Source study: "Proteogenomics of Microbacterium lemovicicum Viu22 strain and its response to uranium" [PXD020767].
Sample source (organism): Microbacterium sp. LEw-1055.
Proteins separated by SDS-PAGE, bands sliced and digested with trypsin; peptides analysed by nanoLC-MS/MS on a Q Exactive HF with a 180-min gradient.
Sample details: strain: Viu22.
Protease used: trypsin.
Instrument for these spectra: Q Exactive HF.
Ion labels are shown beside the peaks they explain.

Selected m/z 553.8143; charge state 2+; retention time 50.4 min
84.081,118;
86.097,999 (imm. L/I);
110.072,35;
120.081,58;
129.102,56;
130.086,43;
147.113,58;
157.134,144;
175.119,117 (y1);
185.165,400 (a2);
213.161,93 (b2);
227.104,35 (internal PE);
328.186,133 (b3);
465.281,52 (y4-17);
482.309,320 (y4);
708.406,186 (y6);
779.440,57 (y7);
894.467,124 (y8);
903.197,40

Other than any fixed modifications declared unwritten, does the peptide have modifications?
No, none.

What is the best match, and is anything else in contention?
IVDAPEPPLR (high, 99%)

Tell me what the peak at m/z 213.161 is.
The peak at m/z 213.161 belongs to b2, i.e. the first 2 residues (IV), charge 1+.

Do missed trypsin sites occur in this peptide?
Zero missed sites.

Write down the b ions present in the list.
b2 and b3.

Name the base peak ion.
m/z 86.097 represents imm. L/I, namely the immonium ion of leucine or isoleucine.